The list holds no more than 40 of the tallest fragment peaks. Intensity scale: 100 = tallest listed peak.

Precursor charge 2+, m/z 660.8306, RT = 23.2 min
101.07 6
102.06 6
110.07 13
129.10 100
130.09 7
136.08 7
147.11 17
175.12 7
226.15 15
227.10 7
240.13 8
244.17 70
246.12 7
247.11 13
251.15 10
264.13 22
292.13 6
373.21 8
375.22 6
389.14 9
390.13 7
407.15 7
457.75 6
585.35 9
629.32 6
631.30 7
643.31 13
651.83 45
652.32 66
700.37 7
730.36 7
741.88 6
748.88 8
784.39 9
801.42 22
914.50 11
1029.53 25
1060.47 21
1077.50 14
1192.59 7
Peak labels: 147.11 y1 | 244.17 y2 | 585.35 y5 | 700.37 y6 | 801.42 y7 | 914.50 y8 | 457.75 y8^2 | 1029.53 y9 | 1192.59 y10 | 292.13 b2 | 407.15 b3 | 1077.50 b9 | 129.10 y1-H2O | 130.09 y1-NH3 | 226.15 y2-H2O | 784.39 y7-NH3 | 389.14 b3-H2O | 390.13 b3-NH3 | 1060.47 b9-NH3 | 101.07 a1 | 264.13 a2 | 651.83 precursor-H2O^2 | 652.32 precursor-NH3^2 | 136.08 imm Y
Best hit: QYDITDRANPK [0.99]
Mass error: -0.3 ppm | Intensity explained: 80% | Neutral mass: 1319.647 Da | Order not shown by the fragments: R7-N9

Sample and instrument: Organism(s): Nasonia vitripennis. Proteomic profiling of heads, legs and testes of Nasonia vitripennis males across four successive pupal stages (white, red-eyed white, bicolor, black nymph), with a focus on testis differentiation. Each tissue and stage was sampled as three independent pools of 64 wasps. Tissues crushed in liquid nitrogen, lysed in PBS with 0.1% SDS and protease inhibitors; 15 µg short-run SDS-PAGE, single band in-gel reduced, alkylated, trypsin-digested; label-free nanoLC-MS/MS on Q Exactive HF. The digestion used trypsin. The measurements were made on Q Exactive HF.